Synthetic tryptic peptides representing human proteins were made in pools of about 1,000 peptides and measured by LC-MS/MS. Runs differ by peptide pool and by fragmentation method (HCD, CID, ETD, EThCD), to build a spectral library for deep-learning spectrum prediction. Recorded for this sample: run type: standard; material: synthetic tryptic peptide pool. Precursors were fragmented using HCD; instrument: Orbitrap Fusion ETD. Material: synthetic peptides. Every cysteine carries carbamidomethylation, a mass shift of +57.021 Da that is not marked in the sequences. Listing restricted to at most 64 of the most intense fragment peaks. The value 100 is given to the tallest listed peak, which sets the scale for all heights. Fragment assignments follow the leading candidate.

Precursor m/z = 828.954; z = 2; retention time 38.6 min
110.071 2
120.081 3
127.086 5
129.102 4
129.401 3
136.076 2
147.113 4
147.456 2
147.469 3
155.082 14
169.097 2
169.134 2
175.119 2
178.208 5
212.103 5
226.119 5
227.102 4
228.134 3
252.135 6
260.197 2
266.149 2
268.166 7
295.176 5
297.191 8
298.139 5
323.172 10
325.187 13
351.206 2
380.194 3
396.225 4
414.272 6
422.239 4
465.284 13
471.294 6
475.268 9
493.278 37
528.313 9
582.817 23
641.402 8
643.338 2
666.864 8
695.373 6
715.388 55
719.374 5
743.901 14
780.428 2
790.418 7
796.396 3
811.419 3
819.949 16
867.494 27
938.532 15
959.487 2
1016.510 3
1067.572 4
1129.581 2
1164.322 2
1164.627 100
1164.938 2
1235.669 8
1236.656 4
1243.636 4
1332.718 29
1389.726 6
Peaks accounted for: 147.11 y1 | 260.20 y2 | 414.27 y4 | 471.29 y5 | 528.31 y6 | 641.40 y7 | 867.49 y9 | 938.53 y10 | 1067.57 y11 | 1164.63 y12 | 582.82 y12^2 | 1235.67 y13 | 1332.72 y14 | 666.86 y14^2 | 715.39 y15^2 | 743.90 y16^2 | 228.13 b3 | 325.19 b4 | 422.24 b5 | 493.28 b6 | 719.37 b8 | 790.42 b9 | 1016.51 b11 | 1129.58 b12 | 1243.64 b14 | 129.10 y1-H2O | 475.27 b6-H2O | 297.19 a4 | 465.28 a6 | 819.95 precursor-H2O^2 | 127.09 int. GP-CO | 155.08 int. GP | 169.10 int. PA | 212.10 int. GGP | 227.10 int. PE | 252.14 int. GPP | 266.15 int. PPA | 268.17 int. LGP | 298.14 int. APE | 323.17 int. GPPA | 1236.66 y13 isotope
Proposed sequence: GLGPPAPEAPELGGPGLK
Conf.: 0.99
Runners-up: none found
Mods: none
Chemical formula: C75H121N19O23
Calculated monoisotopic mass: 1655.8883 Da
Intensity explained: 88%
Bond coverage: 14 of 17
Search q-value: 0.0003
Stretches of unproven order: G1-L2, P10-E11, P15-G16